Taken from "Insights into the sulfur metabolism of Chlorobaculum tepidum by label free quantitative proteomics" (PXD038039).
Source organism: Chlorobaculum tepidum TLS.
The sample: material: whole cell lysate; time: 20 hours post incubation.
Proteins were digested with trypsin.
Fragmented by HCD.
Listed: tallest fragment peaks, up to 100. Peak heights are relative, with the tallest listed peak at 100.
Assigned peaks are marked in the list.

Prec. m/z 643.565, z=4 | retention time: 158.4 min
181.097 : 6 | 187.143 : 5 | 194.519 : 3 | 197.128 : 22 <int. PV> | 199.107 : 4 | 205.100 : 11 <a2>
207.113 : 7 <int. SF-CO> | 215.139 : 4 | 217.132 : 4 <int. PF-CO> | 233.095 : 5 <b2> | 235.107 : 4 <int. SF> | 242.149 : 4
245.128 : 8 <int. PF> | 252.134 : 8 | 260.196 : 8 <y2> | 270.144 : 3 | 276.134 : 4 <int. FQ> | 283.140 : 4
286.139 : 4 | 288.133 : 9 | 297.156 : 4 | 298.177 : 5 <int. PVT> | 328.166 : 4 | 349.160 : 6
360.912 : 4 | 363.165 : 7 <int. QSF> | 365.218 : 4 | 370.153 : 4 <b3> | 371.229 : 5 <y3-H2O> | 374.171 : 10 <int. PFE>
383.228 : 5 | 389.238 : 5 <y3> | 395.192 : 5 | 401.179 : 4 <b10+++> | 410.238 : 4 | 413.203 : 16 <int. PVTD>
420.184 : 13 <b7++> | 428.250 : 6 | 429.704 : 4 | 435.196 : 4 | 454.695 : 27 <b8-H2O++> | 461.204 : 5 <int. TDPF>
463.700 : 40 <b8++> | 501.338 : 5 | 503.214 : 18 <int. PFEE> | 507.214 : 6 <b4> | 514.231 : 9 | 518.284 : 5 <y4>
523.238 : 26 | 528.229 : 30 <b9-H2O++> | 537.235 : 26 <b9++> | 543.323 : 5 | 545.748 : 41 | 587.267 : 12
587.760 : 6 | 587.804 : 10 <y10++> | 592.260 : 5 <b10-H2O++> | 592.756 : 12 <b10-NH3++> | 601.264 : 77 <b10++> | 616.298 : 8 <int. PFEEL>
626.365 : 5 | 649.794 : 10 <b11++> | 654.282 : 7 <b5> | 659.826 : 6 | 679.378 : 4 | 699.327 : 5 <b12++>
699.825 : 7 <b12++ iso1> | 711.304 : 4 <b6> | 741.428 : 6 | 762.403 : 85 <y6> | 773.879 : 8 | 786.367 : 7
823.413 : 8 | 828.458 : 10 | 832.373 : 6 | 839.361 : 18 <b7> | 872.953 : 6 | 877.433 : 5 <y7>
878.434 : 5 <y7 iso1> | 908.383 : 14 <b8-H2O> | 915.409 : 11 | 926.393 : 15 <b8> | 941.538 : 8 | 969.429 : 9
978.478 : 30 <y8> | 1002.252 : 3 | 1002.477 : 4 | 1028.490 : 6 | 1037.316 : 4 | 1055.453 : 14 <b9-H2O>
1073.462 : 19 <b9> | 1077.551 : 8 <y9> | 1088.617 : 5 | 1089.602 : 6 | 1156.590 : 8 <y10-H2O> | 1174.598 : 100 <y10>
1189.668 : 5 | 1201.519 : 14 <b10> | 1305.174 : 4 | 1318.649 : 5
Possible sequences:
- TMHHFGQSFQPVPVTDPFEELK (confident, 99%)
Modified residues: none; Theoretical neutral mass: 2570.2264 Da; Share of listed intensity explained: 69%; Backbone bonds with an ion: 18 of 21; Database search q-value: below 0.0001; Protein's organism: Chlorobaculum tepidum